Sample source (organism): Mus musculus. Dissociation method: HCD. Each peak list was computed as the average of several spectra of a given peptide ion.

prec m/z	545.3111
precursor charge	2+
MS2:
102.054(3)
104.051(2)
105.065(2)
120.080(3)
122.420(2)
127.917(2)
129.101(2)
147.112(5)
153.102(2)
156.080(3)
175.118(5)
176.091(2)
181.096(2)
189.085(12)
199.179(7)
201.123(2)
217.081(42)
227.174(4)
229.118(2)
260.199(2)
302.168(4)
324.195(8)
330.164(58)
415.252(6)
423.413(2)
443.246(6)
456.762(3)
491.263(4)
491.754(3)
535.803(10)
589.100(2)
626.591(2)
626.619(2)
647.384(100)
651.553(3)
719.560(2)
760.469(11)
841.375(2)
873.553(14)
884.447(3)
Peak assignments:
- 147.11: y1 +K
- 260.20: y2 +L
- 647.38: y6
- 324.20: y6^2
- 760.47: y7 +L
- 873.55: y8 +L
- 217.08: b2 +DT
- 330.16: b3 +L
- 443.25: b4 +L
- 129.10: y1-18
- 189.09: a2
- 302.17: a3
- 199.18: int(LL-28)
- 227.17: int(LL)
Matches:
  DTLLTASQLK (0.95)
Modifications: none; Molecular formula: C47H84N12O17; Explained intensity: 78%; Protein match: PC-esterase domain-containing protein 1A (Pced1a, Q6P1Z5); Residues: 57-66; Stretches of unproven order: D1-T2, T5-Q8